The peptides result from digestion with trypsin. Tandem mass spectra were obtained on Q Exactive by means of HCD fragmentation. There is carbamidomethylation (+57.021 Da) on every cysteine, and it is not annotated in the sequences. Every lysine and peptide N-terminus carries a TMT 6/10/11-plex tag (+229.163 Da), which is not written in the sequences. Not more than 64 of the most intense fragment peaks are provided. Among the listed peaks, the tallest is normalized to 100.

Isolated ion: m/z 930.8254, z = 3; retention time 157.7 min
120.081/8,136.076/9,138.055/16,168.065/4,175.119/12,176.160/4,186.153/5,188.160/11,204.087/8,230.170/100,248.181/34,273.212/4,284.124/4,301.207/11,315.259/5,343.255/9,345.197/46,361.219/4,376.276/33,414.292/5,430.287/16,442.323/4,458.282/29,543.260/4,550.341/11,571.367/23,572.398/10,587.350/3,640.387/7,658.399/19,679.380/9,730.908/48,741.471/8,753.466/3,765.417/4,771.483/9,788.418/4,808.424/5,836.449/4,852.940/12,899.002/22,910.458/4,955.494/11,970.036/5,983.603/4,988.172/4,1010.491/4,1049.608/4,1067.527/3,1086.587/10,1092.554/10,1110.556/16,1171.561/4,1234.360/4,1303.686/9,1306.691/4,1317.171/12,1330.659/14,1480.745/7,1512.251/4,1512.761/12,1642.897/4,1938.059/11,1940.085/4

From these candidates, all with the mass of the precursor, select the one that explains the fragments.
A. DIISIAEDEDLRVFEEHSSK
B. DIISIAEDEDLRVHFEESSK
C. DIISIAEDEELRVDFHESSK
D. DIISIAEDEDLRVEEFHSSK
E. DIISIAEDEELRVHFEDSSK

Option B: DIISIAEDEDLRVHFEESSK. Matches among the b and y ions: 16 for A, 19 for B, 14 for C, 16 for D and 13 for E.

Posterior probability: 99%
Peak assignments: 120.081 = immonium F; 230.170 = tag ion; 345.197 = b1; 376.276 = y1; 430.287 = a2; 458.282 = b2; 550.341 = y3; 571.367 = b3; 640.387 = b4-H2O; 658.399 = b4; 679.380 = y4; 730.908 = y10²⁺; 753.466 = b5-H2O; 771.483 = b5; 788.418 = y11²⁺; 808.424 = y5; 852.940 = y12²⁺; 910.458 = y13²⁺; 955.494 = y6; 1010.491 = y15²⁺; 1086.587 = b8; 1092.554 = y7; 1110.556 = y17²⁺; 1330.659 = b10